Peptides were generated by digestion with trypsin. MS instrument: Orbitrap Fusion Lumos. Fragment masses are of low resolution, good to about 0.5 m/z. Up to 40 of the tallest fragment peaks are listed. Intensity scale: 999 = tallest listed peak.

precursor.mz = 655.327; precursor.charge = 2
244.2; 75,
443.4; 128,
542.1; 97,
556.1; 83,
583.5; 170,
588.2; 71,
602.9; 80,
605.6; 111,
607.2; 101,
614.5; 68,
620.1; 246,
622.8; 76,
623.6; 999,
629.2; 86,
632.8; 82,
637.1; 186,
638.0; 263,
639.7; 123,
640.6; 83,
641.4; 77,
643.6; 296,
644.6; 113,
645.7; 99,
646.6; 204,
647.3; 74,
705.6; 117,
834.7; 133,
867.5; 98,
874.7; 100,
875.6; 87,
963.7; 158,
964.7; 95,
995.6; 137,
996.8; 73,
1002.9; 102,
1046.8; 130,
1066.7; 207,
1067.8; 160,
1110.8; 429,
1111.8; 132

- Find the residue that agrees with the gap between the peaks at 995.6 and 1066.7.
  Subtraction gives 71.1, which matches the residue mass of alanine (A) (71.0).

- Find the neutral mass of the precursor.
  The m/z less the proton mass (1.00728), all multiplied by 2, is 1308.639 Da.

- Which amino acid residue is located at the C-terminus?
  Lysine (K).

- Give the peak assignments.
  y2 at 244.2 | y5 at 443.4 | y10++ at 556.1 | b5-NH3 at 588.2 | b5 at 605.6 | y11++ at 620.1 | p-H2O++ at 646.6 | y7 at 705.6 | y8 at 834.7 | b7 at 867.5 | y9 at 963.7 | y9 13C at 964.7 | b9 at 995.6 | b10 at 1066.7 | b10 13C at 1067.8 | y10 at 1110.8 | y10 13C at 1111.8

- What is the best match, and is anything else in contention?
  AKM[+15.9949]EEYVGAAPK
Confidence: 99%

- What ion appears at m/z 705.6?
  m/z: 705.6 | Ion: y7 | Description: the last 7 residues (YVGAAPK), charge 1+

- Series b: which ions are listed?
  b5, b7, b9 and b10.

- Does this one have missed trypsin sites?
  Missed cleavage count: 1; located after K2.